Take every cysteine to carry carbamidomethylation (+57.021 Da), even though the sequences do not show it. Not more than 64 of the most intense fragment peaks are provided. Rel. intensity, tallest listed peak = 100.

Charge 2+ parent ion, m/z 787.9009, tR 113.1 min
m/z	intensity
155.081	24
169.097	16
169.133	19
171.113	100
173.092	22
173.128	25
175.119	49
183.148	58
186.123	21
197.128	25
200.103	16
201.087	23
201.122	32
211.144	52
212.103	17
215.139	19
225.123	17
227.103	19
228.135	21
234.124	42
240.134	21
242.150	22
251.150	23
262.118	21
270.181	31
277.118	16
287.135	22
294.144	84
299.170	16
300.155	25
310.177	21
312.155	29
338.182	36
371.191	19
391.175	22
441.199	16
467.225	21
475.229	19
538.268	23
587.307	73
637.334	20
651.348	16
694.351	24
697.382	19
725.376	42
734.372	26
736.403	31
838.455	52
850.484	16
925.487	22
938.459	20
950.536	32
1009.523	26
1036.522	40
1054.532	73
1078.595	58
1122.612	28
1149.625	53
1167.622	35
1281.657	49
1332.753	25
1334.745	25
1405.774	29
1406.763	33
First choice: AGFQAIHLSEINFQ
Assignment confidence: firm
Elemental formula: C72H107N19O21; Calculated mass: 1573.7889 Da; Share of listed intensity explained: 26%; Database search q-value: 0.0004; Protein: Protein-export protein SecB (secB, Q1LRT6); Protein positions: 126-139; Protein's organism: Cupriavidus metallidurans
Fragment matches: 277.12 is y(2)-17, 294.14 is y(2), 338.18 is int(HLS), 467.23 is int(HLSE), 475.23 is b(5), 697.38 is a(7), 725.38 is b(7), 838.46 is b(8), 925.49 is b(9), 1036.52 is b(10)-18, 1054.53 is b(10), 1167.62 is b(11), 1281.66 is b(12)

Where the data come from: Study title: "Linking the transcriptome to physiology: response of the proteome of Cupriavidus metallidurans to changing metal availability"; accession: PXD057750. Species sampled: Cupriavidus metallidurans CH34. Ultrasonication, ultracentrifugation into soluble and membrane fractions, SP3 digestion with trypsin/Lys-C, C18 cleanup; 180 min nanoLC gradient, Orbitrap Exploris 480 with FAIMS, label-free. The sample: medium: Tris-buffered mineral salt medium with sodium gluconate. Cleaved with trypsin. Spectra were acquired by HCD fragmentation; the instrument was Orbitrap Exploris 480.